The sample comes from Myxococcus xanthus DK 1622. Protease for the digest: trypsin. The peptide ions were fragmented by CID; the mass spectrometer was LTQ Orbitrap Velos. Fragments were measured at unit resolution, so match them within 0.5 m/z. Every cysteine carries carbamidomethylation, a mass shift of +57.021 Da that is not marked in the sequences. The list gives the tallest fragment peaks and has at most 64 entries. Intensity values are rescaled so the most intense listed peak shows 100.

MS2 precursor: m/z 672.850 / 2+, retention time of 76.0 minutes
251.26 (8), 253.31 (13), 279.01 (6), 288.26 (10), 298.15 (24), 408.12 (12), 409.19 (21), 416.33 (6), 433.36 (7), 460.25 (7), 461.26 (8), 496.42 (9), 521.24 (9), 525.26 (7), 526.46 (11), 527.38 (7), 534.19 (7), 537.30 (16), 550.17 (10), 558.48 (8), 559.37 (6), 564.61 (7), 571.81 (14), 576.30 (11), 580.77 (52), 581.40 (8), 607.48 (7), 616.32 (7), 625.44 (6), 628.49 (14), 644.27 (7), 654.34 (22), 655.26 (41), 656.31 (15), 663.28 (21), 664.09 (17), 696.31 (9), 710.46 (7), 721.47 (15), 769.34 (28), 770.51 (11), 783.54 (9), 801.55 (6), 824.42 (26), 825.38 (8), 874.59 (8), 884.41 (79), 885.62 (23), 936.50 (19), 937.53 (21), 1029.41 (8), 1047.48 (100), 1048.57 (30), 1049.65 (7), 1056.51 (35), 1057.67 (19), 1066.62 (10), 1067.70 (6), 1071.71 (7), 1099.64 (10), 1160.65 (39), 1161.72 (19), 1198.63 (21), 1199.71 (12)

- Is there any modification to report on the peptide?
  No.

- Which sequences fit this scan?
  LAIYDTMQYVK
Reliability: almost certain, 99%

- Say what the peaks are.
  1047.48 is y8 | 884.41 is y7 | 580.77 is y9²⁺ | 1160.65 is y9 | 1048.57 is y8 isotope | 769.34 is y6 | 298.15 is b3 | 1198.63 is b10 | 409.19 is y3 | 936.50 is b8 | 1161.72 is y9 isotope | 537.30 is y4 | 1199.71 is b10 isotope | 770.51 is y6 isotope | 576.30 is b5 | 1099.64 is b9 | 1029.41 is y8-H2O | 461.26 is b4 | 558.48 is b5-H2O | 433.36 is a4 | 616.32 is y10²⁺ | 607.48 is y10-H2O²⁺

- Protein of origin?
  ATP-dependent Clp protease proteolytic subunit 2 (clpP2, O30612), residues 74 to 84 (shared; other genes: 1).

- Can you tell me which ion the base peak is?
  Ion y8 is the peak at m/z 1047.48: the last 8 residues (YDTMQYVK), charge 1+.

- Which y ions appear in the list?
  y3, y4, y6, y7, y8, y9 and y10.

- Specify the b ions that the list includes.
  b3, b4, b5, b8, b9 and b10.